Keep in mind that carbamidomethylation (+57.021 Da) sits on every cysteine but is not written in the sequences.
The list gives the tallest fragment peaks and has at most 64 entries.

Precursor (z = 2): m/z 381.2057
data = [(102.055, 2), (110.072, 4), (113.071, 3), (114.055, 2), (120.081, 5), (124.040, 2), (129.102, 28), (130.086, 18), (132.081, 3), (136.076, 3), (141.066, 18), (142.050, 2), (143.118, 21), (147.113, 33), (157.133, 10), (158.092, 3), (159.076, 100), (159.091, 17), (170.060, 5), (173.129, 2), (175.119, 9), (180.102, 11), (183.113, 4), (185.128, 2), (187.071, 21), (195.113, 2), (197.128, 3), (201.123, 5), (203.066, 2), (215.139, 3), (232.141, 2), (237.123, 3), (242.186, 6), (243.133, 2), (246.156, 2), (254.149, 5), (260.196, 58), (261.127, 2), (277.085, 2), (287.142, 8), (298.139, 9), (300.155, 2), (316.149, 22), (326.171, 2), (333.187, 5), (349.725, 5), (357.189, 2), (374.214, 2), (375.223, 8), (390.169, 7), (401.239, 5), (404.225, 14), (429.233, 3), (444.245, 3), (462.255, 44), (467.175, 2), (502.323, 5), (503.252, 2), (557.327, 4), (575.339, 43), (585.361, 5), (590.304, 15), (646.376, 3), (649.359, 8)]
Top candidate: DALSDLK (confidence 99%)
Backbone bonds with an ion: 6 of 6; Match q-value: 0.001; Precursor neutral mass: 760.397 Da
Peak identities: a2 159.076; y2 260.196; y4 462.255; y5 575.339; y1 147.113; y1-H2O 129.102; internal LSD 316.149; b2 187.071; y1-NH3 130.086; internal AL-CO 157.133; internal LSD-H2O 298.139; y3 375.223; y2-H2O 242.186; internal LS 201.123; y5-H2O 557.327; internal LS-H2O 183.113; internal LSDL 429.233; y4-H2O 444.245; y6 646.376; internal LS-CO 173.129; internal AL 185.128; b3 300.155; internal SD 203.066

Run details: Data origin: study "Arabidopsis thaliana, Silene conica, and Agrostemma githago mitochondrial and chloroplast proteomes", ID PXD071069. Experimental condition: organism: Arabidopsis thaliana; strain: Col-0; material: purified chloroplasts from rosette leaves; time: about 9 weeks after sowing; medium: potting mix, short day (10 h light); extract: PreOmics iST lysis, S-trap tryptic digest. The proteins were cleaved with trypsin. Spectra were recorded on Q Exactive HF using HCD fragmentation.